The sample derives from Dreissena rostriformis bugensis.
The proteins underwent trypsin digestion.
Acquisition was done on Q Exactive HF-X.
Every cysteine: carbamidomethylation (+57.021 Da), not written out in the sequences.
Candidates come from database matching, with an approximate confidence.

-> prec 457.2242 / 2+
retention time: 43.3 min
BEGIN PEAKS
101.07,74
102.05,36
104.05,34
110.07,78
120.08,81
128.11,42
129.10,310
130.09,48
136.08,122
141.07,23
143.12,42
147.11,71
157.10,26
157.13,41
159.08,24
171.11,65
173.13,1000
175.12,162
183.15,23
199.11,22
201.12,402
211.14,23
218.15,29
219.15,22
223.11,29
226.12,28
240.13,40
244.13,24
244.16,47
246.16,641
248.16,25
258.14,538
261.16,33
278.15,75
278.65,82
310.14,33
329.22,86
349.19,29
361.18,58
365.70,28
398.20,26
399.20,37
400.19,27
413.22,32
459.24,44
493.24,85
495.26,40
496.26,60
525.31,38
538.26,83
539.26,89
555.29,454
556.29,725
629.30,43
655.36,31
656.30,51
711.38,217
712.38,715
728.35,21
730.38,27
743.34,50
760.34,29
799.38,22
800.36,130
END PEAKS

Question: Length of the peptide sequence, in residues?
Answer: 9 amino acid residues.

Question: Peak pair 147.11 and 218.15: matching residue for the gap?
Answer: Here the gap is 71.04, a match for alanine (A) with its residue mass of 71.04.

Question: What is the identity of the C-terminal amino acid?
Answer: Lysine, symbol K.

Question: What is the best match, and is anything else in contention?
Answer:
#1 LGSYGSMAK, 99%

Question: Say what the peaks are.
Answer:
y1 +K: 147.11
y2 +A: 218.15
y3 +M: 349.19
y5 +GS: 493.24
y6 +Y: 656.30
y7 +S: 743.34
y8 +G: 800.36
b2 +LG: 171.11
b3 +S: 258.14
y1-H2O: 129.10
y1-NH3: 130.09
y2-NH3: 201.12
b3-H2O: 240.13
a2: 143.12
imm. M: 104.05
imm. Y: 136.08